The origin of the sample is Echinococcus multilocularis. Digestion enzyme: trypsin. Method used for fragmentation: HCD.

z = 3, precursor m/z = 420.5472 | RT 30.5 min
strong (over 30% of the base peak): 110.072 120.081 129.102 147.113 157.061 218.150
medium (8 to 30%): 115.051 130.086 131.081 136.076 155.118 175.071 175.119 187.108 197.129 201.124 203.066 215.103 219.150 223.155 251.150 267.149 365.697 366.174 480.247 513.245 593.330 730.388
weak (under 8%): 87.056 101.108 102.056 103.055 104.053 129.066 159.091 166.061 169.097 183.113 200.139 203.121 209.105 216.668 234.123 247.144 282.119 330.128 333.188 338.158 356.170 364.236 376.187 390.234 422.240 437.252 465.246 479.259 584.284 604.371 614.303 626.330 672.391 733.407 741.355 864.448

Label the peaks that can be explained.
120.081 is imm. F, 129.102 is y1-H2O+, 218.150 is y2+, 110.072 is imm. H, 147.113 is y1+, 175.071 is a2+, 251.150 is internal IH, 187.108 is internal DV-CO, 130.086 is y1-NH3+, 203.066 is b2+, 513.245 is internal HLFD, 201.124 is y2-NH3+, 366.174 is internal DIH, 480.247 is y4+, 593.330 is y5+, 215.103 is internal DV, 365.697 is y6++, 223.155 is internal IH-CO, 730.388 is y6+, 200.139 is y2-H2O+, 465.246 is internal VDIH, 330.128 is internal DVD, 479.259 is internal DIHL, 364.236 is internal IHL, 422.240 is y7++, 376.187 is internal LFD, 101.108 is imm. K

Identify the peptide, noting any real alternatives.
SDVDIHLFDAK
Posterior probability: 99%
Could also be: none close

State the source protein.
Ubiquitin carboxyl-terminal hydrolase (EmuJ_000837800, A0A068YBX3), residues 179 to 189.